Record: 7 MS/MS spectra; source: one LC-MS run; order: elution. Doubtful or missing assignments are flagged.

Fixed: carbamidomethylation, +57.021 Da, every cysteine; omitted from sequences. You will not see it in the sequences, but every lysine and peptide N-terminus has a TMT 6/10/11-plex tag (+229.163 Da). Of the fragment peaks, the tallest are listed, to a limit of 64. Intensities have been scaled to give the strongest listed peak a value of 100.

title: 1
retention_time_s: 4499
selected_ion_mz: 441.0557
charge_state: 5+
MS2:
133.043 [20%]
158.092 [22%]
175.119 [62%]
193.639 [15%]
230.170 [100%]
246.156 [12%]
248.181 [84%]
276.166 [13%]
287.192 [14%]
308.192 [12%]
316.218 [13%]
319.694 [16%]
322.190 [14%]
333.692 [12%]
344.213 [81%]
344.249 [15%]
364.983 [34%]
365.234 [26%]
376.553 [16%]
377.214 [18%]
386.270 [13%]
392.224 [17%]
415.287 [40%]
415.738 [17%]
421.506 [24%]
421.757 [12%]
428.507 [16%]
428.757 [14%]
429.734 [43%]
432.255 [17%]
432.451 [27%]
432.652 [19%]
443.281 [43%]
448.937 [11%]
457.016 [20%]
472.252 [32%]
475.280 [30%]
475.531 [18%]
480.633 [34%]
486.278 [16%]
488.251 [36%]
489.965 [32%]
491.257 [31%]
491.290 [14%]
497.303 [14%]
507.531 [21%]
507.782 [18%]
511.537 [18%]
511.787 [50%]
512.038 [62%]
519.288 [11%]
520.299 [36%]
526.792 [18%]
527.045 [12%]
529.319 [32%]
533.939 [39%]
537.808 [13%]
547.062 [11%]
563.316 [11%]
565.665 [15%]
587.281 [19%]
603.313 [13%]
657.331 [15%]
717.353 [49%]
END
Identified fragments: y1 (175.119); y2 (276.166); y3 (377.214); y4 (491.257); y6 (717.353); y7++ (537.808); y10+++ (491.290); y11+++ (520.299); y12+++ (563.316); b1 (386.270); b1++ (193.639); b3++ (322.190); b5++ (429.734); b6++ (486.278); b7+++ (376.553); y1-NH3 (158.092); b2-NH3 (497.303); tag ion (230.170)
Interpretation: RQESQLRKPENTTR (0.99)
From protein: CKLF-like MARVEL transmembrane domain-containing protein 6 (CMTM6, Q9NX76)
Order not fixed by the main ion series: P9-E10

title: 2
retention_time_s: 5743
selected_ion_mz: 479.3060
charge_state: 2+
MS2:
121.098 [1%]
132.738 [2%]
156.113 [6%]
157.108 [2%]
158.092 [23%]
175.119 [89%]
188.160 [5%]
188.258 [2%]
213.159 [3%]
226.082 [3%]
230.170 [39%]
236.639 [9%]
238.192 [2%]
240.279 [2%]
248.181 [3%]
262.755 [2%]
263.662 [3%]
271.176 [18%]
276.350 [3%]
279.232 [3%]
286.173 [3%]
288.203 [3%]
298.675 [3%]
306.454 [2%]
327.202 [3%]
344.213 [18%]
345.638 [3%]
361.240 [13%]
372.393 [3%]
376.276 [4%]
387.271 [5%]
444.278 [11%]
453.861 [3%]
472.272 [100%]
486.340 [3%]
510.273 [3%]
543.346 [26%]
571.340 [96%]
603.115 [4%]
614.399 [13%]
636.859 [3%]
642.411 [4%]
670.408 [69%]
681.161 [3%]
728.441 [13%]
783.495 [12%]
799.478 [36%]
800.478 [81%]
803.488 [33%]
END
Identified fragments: y1 (175.119); y2 (288.203); y3 (387.271); y6 (614.399); b1 (344.213); b4 (571.340); b5 (670.408); b6 (783.495); y1-H2O (157.108); y1-NH3 (158.092); y2-NH3 (271.176); a4 (543.346); a5 (642.411); internal-VL (213.159); internal-VAGV (327.202); tag ion (230.170)
Interpretation: NVAGVLR (0.30)

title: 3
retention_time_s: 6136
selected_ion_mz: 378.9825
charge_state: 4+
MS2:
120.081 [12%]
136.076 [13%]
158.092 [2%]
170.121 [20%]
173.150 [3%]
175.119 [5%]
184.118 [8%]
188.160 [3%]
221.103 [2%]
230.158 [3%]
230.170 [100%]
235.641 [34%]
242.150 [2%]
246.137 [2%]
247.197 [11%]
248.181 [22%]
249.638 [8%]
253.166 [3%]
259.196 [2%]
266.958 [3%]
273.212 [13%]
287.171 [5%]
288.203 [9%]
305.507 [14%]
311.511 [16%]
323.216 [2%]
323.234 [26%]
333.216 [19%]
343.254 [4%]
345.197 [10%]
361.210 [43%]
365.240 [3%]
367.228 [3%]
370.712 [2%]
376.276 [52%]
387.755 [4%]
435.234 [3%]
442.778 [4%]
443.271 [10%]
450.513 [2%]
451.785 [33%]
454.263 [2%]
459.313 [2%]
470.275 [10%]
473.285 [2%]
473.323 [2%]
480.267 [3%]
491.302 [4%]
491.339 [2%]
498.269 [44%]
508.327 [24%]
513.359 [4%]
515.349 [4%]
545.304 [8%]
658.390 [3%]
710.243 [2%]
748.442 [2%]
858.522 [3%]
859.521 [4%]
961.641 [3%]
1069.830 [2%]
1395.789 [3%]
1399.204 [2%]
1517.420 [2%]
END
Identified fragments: y1 (376.276); y3++ (323.234); y4++ (387.755); y5++ (451.785); y6++ (508.327); b1 (361.210); b2 (498.269); b2++ (249.638); y2-NH3 (515.349); y5-H2O++ (442.778); y5-NH3++ (443.271); a1 (333.216); a2 (470.275); internal-LQ (242.150); tag ion (230.170)
Interpretation: MHLQEIRK (0.95)
From protein: DNA mismatch repair protein Msh3 (MSH3, P20585)
Order not fixed by the main ion series: I6-R7

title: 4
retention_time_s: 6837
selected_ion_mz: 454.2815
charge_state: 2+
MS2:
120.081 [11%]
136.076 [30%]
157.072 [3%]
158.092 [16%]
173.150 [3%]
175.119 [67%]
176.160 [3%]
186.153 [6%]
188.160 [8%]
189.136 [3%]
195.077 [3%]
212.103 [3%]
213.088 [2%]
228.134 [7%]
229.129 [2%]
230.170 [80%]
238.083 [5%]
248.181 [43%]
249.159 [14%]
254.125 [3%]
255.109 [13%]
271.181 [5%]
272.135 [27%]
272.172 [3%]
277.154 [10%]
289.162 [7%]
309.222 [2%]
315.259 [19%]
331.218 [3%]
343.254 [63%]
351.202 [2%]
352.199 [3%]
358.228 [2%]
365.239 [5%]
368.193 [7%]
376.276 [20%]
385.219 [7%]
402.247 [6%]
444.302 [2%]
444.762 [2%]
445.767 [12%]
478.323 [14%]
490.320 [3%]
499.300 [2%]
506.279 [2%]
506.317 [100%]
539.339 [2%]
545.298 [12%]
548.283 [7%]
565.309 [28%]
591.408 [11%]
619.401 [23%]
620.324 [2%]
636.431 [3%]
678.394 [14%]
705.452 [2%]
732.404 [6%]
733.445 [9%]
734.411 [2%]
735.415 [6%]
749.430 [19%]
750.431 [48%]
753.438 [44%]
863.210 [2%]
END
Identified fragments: no assignments
Interpretation: unidentified

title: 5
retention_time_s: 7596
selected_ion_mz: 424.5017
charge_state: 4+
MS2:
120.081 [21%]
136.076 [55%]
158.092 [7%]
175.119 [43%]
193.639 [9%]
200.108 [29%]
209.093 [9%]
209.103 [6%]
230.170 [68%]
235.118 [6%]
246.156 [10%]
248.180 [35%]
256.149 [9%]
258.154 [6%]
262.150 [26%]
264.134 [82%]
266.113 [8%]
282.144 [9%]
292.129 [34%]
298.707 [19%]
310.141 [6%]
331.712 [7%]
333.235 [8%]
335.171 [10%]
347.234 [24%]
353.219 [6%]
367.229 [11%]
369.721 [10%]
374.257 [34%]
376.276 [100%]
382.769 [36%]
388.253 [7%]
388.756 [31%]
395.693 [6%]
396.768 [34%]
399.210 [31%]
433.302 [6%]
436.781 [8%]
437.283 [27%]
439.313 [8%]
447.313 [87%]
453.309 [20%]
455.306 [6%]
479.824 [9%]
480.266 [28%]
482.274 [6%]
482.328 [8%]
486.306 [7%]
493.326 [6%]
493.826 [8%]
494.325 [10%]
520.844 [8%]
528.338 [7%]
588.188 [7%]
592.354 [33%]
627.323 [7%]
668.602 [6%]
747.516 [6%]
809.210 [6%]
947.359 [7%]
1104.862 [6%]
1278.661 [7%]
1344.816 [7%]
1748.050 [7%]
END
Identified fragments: y1 (175.119); y2 (262.150); y3 (399.210); y3++ (200.108); y5 (627.323); y6++ (395.693); y6+++ (264.134); b1++ (193.639); b3++ (298.707); b4++ (347.234); b5++ (396.768); b6++ (453.309); b8++ (592.354); y1-NH3 (158.092); b2-NH3 (482.328); b5-NH3++ (388.253); immonium Y (136.076); tag ion (230.170)
Interpretation: RLPPVLYDIHSR (0.98)
From protein: DDB1- and CUL4-associated factor 5 (DCAF5, Q96JK2)
Order not fixed by the main ion series: L2-P3

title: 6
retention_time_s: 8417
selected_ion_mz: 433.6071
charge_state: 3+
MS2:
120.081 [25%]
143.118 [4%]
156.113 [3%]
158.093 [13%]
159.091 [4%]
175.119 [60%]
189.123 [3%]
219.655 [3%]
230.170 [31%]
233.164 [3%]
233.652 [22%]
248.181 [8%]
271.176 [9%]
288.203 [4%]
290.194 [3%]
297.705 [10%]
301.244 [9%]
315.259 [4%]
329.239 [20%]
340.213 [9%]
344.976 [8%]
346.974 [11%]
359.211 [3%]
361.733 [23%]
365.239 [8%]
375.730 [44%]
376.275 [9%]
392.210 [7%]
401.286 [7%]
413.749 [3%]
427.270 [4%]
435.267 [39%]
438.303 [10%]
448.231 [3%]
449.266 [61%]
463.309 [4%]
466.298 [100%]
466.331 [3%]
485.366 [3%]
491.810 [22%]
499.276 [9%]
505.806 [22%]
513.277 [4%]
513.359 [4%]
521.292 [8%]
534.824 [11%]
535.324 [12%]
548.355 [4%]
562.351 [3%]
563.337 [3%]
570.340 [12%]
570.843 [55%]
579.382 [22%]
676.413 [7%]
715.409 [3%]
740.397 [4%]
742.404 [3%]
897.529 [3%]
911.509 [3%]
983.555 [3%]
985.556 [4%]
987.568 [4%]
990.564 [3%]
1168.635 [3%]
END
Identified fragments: no assignments
Interpretation: no confident match

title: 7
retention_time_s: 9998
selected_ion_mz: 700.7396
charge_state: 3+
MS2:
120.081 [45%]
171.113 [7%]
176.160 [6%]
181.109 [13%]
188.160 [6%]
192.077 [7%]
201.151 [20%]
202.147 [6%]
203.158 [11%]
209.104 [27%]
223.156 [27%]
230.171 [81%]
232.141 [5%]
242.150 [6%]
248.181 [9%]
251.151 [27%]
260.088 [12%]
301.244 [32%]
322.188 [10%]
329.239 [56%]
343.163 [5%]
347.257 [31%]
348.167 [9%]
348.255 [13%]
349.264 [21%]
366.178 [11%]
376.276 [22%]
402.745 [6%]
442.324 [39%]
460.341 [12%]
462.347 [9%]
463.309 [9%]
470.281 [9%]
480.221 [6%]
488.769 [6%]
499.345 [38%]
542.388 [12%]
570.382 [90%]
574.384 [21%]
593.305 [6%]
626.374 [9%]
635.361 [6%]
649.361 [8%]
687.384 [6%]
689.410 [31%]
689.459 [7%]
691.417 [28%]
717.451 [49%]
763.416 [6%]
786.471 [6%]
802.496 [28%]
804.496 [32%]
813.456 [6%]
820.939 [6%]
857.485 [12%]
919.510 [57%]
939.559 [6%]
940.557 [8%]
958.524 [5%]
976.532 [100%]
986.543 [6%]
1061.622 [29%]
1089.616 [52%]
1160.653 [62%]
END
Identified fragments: no assignments
Interpretation: unknown

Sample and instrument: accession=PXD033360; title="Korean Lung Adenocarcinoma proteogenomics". Taxon: Homo sapiens. The protein sample was treated with trypsin for digestion. Recorded with HCD fragmentation (instrument: Q Exactive).